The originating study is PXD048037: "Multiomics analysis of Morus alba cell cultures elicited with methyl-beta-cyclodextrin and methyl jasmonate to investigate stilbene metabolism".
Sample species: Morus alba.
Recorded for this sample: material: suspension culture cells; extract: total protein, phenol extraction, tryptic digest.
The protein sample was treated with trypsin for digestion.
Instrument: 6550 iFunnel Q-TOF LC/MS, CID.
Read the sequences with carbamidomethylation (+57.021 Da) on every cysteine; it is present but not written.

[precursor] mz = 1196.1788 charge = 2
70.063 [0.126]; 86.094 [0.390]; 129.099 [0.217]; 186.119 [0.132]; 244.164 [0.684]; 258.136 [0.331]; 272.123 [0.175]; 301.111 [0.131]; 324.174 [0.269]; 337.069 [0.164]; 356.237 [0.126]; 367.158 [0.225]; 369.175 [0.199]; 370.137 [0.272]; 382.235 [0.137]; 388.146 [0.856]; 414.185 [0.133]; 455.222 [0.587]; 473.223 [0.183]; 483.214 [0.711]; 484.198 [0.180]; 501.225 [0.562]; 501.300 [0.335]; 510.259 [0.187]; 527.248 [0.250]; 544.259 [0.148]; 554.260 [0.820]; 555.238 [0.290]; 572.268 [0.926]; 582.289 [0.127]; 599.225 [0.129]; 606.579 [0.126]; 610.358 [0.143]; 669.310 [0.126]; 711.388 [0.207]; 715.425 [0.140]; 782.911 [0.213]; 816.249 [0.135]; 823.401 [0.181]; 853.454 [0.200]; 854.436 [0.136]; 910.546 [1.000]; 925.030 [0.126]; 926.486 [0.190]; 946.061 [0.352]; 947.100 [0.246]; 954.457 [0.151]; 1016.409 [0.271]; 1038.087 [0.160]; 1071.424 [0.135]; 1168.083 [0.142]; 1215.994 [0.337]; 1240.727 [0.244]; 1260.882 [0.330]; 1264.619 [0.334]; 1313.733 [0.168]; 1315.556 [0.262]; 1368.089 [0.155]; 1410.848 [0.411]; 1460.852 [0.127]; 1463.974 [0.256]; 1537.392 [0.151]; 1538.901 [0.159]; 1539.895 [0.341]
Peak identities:
y2: 244.164
y5: 501.300
y7: 715.425
y12: 1240.727
y14: 1410.848
y15: 1538.901
y18(2+): 910.546
y19(2+): 946.061
b3: 301.111
b4: 388.146
b5: 501.225
b6: 572.268
b7: 669.310
b9: 853.454
b4-H2O: 370.137
b5-H2O: 483.214
b5-NH3: 484.198
b6-H2O: 554.260
b6-NH3: 555.238
imm. P: 70.063
imm. L/I: 86.094
Peptide: DANSIAPAIQGIDALIILTSAVPK [very likely]
Calculated mass: 2390.3421 Da | Error: +0.4 ppm | Share of listed intensity explained: 50% | Cleavages seen: 11 of 23 | Observed mass: 2390.343 Da | Residues whose order the peaks leave open: D1-N3, A8-I9, G11-I12, D13-I17, L18-T19, S20-V22, P23-K24